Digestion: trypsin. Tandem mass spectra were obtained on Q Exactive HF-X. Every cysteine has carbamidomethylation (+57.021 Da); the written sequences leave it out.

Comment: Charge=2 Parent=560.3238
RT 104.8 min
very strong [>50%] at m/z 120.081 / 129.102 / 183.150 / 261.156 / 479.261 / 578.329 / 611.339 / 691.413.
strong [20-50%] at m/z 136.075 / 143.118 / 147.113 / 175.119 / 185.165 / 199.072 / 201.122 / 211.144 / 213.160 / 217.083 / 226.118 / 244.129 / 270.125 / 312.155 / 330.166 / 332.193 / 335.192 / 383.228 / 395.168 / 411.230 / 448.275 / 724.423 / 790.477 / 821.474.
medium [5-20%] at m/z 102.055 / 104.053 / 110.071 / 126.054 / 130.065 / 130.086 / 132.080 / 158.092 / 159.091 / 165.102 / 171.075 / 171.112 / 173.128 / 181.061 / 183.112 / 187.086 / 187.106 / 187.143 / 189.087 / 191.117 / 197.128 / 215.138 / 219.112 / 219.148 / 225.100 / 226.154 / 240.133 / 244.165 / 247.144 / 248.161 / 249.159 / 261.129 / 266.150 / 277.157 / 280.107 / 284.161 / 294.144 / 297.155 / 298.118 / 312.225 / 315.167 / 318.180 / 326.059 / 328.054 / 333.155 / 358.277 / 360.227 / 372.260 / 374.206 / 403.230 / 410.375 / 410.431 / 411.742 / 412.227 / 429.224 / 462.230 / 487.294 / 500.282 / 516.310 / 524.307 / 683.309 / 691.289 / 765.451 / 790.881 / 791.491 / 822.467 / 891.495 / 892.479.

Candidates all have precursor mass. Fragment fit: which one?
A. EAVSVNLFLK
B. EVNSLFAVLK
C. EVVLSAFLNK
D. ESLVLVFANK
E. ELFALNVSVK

D.

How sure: 99%
Annotated peaks: 102.055 (a1), 120.081 (imm(F)), 129.102 (y1-H2O), 130.086 (y1-NH3), 147.113 (y1), 189.087 (a2), 199.072 (b2-H2O), 217.083 (b2), 244.129 (y2-NH3), 261.156 (y2), 312.155 (b3-H2O), 312.225 (VLV internal), 315.167 (y3-NH3), 318.180 (VFA internal), 330.166 (b3), 332.193 (y3), 333.155 (FAN internal), 360.227 (LVF internal), 462.230 (y4-NH3), 479.261 (y4), 487.294 (y9-NH3++), 524.307 (b5-H2O), 578.329 (y5), 691.413 (y6), 790.477 (y7)